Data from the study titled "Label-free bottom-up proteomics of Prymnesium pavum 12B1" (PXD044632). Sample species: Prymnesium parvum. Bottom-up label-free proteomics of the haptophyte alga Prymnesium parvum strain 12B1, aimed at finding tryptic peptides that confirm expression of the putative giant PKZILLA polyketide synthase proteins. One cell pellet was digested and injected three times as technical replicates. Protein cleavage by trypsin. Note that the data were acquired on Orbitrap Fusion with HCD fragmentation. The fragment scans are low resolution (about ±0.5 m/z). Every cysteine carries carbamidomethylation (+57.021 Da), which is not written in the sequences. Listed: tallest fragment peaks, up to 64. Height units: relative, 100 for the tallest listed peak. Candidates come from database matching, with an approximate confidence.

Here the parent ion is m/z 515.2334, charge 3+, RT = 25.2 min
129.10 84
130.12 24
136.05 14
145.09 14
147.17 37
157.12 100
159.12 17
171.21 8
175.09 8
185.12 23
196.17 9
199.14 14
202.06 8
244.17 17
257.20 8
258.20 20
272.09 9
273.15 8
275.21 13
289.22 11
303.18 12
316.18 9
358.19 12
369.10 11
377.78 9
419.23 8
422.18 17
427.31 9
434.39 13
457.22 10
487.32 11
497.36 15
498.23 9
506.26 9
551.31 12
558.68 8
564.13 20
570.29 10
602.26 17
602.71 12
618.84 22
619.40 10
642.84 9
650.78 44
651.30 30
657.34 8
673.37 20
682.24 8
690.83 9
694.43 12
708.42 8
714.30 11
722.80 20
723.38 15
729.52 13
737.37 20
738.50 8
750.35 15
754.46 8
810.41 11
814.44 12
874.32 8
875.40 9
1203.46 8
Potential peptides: {"VGSPSNQHWEM(+15.99)QK": "near certain"}
PTMs: oxidation on M11 | Elemental formula: C65H98N20O22S | Precursor error: -6.6 ppm | Bonds covered: 11 of 12 | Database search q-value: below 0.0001 | Order not shown by the fragments: N6-Q7
Assigned peaks: a2 or y1-18 129.10, y1 147.17, b2 157.12, imm. W 159.12, b4^2 171.21, b3 244.17, y2-18 257.20, y2-17 258.20, y2 275.21, y3 422.18, b9^2 497.36, y4 551.31, y8^2 558.68, y9^2 602.26, y10^2 650.78, y11^2 694.43, y12^2 722.80, y5 737.37, y5 M+1 738.50, y6 874.32, y9 1203.46